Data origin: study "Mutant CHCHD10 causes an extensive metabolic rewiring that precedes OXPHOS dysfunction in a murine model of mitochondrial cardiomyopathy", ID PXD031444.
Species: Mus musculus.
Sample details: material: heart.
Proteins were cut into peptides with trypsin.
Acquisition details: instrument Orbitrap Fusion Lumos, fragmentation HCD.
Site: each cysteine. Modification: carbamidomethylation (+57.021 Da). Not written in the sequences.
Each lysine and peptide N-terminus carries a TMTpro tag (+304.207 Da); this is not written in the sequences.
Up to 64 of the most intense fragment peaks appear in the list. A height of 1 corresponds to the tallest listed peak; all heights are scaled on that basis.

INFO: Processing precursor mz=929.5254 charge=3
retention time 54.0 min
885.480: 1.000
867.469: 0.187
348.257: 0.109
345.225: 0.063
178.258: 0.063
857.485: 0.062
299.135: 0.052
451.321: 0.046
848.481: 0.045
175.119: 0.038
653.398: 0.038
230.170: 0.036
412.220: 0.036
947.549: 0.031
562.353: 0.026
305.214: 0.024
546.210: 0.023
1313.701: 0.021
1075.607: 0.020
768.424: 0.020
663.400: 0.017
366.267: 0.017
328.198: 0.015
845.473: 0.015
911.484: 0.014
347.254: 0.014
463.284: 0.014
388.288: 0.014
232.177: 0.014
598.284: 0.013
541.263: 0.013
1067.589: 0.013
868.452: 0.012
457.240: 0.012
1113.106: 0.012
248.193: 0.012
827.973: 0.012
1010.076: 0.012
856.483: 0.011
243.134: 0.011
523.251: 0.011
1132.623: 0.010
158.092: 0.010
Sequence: GTVTGQVQGPEEKVDAMK
P(correct): 90%
Elemental formula: C102[13C]21H207N25[15N]6O38S; Explained intensity: 16%; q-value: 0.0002; Source protein: Acylphosphatase-2 (Acyp2, P56375); Location: 53-70; Organism: Mus musculus; Precursor neutral mass: 2785.554 Da; Residues whose order the peaks leave open: G1-T2, G5-Q6, P10-V14, A16-M17
Peak annotations: 451.321 y1 +K | 653.398 y3 +AM | 768.424 y4 +D | 827.973 y9++ | 856.483 y10++ +G | 1113.106 y15++ | 463.284 b2 +GT | 562.353 b3 +V | 663.400 b4 +T | 848.481 b6 +GQ | 947.549 b7 +V | 1075.607 b8 +Q | 1132.623 b9 +G | 1010.076 b14++ | 1067.589 b15++ +D | 305.214 cleaved tag